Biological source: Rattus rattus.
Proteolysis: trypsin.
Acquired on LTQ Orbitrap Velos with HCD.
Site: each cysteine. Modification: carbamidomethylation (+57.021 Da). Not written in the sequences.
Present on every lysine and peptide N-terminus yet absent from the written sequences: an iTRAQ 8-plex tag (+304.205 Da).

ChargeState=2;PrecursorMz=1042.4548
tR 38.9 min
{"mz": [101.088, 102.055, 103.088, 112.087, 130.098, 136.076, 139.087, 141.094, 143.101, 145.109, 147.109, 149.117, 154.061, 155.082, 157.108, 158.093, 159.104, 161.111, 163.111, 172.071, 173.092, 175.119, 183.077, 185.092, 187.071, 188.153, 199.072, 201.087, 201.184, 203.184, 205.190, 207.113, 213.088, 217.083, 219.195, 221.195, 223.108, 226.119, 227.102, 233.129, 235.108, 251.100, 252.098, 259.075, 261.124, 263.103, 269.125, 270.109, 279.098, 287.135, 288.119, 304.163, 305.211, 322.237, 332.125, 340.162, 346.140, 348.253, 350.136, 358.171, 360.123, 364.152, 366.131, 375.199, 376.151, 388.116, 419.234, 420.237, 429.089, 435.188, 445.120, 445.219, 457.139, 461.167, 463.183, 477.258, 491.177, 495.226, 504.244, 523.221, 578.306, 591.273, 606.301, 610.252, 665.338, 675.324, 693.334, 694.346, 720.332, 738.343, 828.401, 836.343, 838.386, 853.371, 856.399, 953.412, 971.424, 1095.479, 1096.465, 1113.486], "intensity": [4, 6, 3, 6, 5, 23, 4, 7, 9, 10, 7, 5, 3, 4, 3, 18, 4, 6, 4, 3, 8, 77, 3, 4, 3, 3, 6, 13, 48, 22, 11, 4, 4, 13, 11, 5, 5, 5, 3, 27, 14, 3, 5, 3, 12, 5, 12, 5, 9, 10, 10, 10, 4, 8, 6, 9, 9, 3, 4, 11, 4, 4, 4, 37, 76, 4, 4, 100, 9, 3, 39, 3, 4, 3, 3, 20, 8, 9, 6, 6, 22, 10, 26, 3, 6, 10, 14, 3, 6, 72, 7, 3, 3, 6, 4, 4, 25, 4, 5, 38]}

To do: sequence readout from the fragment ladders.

Taking the precursor at m/z 1042.4548 with its charge of 2+, we get a neutral mass of 2082.895 Da.

The y series goes from the C-terminus, and its starting value is water plus a proton (19.018):
y1 175.119: +156.101 = R
y2 304.163: +129.044 = E
y3 375.199: +71.036 = A
y4 504.244: +129.045 = E
y5 591.273: +87.029 = S
y6 738.343: +147.070 = F
y7 853.371: +115.028 = D
y9 1113.486: +260.115 = maybe L/I + M(+15.99), or P + Y; order not shown
What remains between the final y ion and the whole peptide (MH+)? 970.42 = residues left unassigned

Here is the b series, read from the N-terminus and starting from a proton (1.007):
b1 420.237: +419.230 = D with the terminal +304.21
b2 477.258: +57.021 = G
b3 606.301: +129.043 = E
b4 693.334: +87.033 = S
b5 856.399: +163.065 = Y
b6 971.424: +115.025 = D

Reading, N- to C-terminus: DGESYD(260.115 Da)DFSEAER (unresolved stretches are given as masses).

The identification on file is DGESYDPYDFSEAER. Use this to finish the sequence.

PY accounts for the 260.115 gap (calc. 260.116).
The peptide's calculated mass is 2082.896 Da.

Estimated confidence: 0.99
Assignments: 102.055: E immonium, 112.087: R-17 immonium, 136.076: Y immonium, 157.108: y1-18, 158.093: y1-17, 173.092: internal EA-28, 175.119: y1, 183.077: internal EA-18, 185.092: internal DP-28, 187.071: internal GE, 199.072: internal ES-18, 201.087: internal EA, 207.113: internal FS-28, 213.088: internal DP, 217.083: internal ES, 223.108: internal SY-28, 233.129: internal PY-28, 235.108: internal FS, 251.100: internal SY, 261.124: internal PY, 263.103: internal DF, 270.109: internal SEA-18, 279.098: internal YD, 287.135: y2-17, 288.119: internal SEA, 304.163: y2, 305.211: cleaved tag, 332.125: internal DFS-18, 346.140: internal FSE-18, 350.136: internal DFS, 358.171: y3-17, 364.152: internal FSE, 366.131: internal SYD, 375.199: y3, 376.151: internal YDP, 420.237: b1, 435.188: internal FSEA, 463.183: internal SYDP, 477.258: b2, 491.177: internal DPYD, 504.244: y4, 523.221: internal PYDF, 578.306: a3, 591.273: y5, 606.301: b3, 610.252: internal PYDFS, 665.338: a4, 675.324: b4-18, 693.334: b4, 694.346: b4 iso1, 720.332: y6-18, 738.343: y6, 828.401: a5, 836.343: y7-17, 838.386: b5-18, 853.371: y7, 856.399: b5, 953.412: b6-18, 971.424: b6, 1095.479: y9-18, 1096.465: y9-17, 1113.486: y9